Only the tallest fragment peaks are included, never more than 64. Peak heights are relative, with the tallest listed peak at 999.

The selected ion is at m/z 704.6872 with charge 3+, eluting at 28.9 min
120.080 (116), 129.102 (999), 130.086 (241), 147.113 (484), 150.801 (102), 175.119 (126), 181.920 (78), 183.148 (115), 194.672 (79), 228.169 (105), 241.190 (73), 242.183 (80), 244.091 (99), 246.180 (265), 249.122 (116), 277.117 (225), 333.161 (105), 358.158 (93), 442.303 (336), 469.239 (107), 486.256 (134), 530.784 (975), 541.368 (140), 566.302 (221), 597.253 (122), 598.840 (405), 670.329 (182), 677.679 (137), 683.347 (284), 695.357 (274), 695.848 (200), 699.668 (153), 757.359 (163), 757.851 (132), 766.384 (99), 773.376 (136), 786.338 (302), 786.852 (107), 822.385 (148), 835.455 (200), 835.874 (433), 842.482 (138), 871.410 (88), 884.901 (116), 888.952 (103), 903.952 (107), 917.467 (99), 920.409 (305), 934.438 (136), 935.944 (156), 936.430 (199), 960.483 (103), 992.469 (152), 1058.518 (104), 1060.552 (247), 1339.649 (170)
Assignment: KLEDIC[+71.0371]PSTHNM[+15.9949]DVPVVK
Chance of being right: 90%
PTMs: propionamide on C6 and oxidation on M12
Formula: C90H150N24O30S2
Calculated mass: 2111.0391 Da
Precursor mass error: +0.3 ppm
Explained intensity: 47%
Observed mass: 2111.040 Da
Residues the ladder does not order: P7-T9, N11-D13, P15-V16
Annotation:
120.080 116 ?
129.102 999 y1-H2O+
130.086 241 y1-NH3+
147.113 484 y1+
150.801 102 ?
175.119 126 ?
181.920 78 ?
183.148 115 ?
194.672 79 ?
228.169 105 y2-H2O+
241.190 73 ?
242.183 80 b2+
244.091 99 ?
246.180 265 y2+
249.122 116 ?
277.117 225 ?
333.161 105 ?
358.158 93 int(LED)
442.303 336 y4+
469.239 107 b4-NH3+
486.256 134 b4+
530.784 975 ?
541.368 140 y5+
566.302 221 ?
597.253 122 ?
598.840 405 ?
670.329 182 y12++
677.679 137 ?
683.347 284 precursor-CH4SO+++
695.357 274 ?
695.848 200 ?
699.668 153 ?
757.359 163 y13++
757.851 132 ?
766.384 99 ?
773.376 136 b6+
786.338 302 b13++
786.852 107 ?
822.385 148 ?
835.455 200 ?
835.874 433 b14++
842.482 138 ?
871.410 88 y15++
884.901 116 ?
888.952 103 ?
903.952 107 ?
917.467 99 y8+
920.409 305 ?
934.438 136 ?
935.944 156 y16++
936.430 199 ?
960.483 103 ?
992.469 152 y17++
1058.518 104 b9+
1060.552 247 ?
1339.649 170 y12+

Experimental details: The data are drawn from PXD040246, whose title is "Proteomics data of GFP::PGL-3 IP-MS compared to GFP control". The sample analysed here came from Caenorhabditis elegans. Sample details: material: embryos; treatment: heat stress (26 °C); extract: GFP-Trap immunoprecipitation. Digestion of the proteins employed trypsin. Spectra were recorded on Orbitrap Exploris 480 using HCD fragmentation.